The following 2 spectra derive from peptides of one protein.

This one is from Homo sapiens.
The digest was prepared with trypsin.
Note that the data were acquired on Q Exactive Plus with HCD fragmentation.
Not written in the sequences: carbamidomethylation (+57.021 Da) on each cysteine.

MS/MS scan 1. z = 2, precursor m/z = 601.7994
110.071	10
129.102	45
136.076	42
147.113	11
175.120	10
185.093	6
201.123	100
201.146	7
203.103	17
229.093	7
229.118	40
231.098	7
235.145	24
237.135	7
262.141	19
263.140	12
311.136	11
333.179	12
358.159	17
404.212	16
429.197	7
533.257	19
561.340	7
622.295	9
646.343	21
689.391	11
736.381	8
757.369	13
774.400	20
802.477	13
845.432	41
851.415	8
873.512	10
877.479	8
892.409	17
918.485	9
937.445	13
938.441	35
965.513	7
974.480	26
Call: DLEAQIEAAN[Deamidated]K - 99%
Peak identities:
110.071	10	?
129.102	45	y1-H2O
136.076	42	?
147.113	11	y1
175.120	10	?
185.093	6	?
201.123	100	a2
201.146	7	?
203.103	17	?
229.093	7	?
229.118	40	b2
231.098	7	?
235.145	24	?
237.135	7	?
262.141	19	y2
263.140	12	?
311.136	11	?
333.179	12	y3
358.159	17	b3
404.212	16	y4
429.197	7	b4
533.257	19	y5
561.340	7	?
622.295	9	?
646.343	21	y6
689.391	11	?
736.381	8	?
757.369	13	y7-NH3
774.400	20	y7
802.477	13	?
845.432	41	y8
851.415	8	?
873.512	10	?
877.479	8	?
892.409	17	?
918.485	9	?
937.445	13	?
938.441	35	?
965.513	7	?
974.480	26	y9

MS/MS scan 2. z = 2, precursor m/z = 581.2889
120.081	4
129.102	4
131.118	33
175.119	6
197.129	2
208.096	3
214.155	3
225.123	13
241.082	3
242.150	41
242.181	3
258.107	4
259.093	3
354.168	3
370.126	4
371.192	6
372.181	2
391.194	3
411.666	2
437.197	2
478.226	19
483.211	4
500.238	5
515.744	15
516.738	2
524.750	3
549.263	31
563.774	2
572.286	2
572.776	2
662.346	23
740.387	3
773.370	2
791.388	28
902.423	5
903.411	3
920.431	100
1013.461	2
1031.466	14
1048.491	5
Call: LQEELASSER - 99%
Peak identities:
120.081	4	?
129.102	4	?
131.118	33	?
175.119	6	y1
197.129	2	?
208.096	3	?
214.155	3	a2
225.123	13	b2-NH3
241.082	3	internal EE-H2O
242.150	41	b2
242.181	3	?
258.107	4	internal QE
259.093	3	internal EE
354.168	3	b3-NH3
370.126	4	?
371.192	6	b3
372.181	2	?
391.194	3	y3
411.666	2	?
437.197	2	?
478.226	19	y4
483.211	4	b4-NH3
500.238	5	b4
515.744	15	y9-H2O++
516.738	2	?
524.750	3	y9++
549.263	31	y5
563.774	2	?
572.286	2	parent-H2O++
572.776	2	parent-NH3++
662.346	23	y6
740.387	3	?
773.370	2	?
791.388	28	y7
902.423	5	y8-H2O
903.411	3	y8-NH3
920.431	100	y8
1013.461	2	?
1031.466	14	y9-NH3
1048.491	5	y9

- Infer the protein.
  Myosin-10 (MYH10, P35580).